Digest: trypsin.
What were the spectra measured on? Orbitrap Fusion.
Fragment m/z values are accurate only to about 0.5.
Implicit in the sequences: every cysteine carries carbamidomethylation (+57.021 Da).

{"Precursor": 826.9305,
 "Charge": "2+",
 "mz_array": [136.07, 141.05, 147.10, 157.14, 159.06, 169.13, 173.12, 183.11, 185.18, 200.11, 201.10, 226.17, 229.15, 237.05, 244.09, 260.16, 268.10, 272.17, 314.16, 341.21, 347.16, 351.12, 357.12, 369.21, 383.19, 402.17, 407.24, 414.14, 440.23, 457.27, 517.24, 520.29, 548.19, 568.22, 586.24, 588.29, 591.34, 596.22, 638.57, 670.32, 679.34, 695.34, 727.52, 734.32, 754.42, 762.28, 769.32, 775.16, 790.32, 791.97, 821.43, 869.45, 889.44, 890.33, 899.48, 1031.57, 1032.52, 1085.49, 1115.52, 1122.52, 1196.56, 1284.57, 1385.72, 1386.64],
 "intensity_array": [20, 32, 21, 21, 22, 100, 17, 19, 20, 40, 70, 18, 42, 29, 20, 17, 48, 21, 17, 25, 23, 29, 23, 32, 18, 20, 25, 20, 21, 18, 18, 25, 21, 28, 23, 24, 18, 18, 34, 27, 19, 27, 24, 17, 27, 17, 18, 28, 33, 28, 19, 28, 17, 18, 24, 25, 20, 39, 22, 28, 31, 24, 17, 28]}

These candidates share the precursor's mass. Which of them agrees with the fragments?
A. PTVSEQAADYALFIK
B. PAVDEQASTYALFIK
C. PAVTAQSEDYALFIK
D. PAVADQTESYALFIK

Best fit: C
A count of matched b and y ions gives 9 for A, 11 for B, 16 for C and 10 for D.

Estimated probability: 99%
Annotation: b2 = 169.13 | b3 = 268.10 | y9 = 1085.49 | a2 = 141.05 | b4 = 369.21 | y10-NH3 = 1196.56 | b4-H2O = 351.12 | y7 = 869.45 | b6 = 568.22 | y6 = 754.42 | y4 = 520.29 | y3 = 407.24 | a4 = 341.21 | b9 = 899.48 | y11 = 1284.57 | b11-H2O = 1115.52 | b5 = 440.23 | y1 = 147.10 | Imm-Y = 136.07 | y5 = 591.34 | y12 = 1385.72 | y2 = 260.16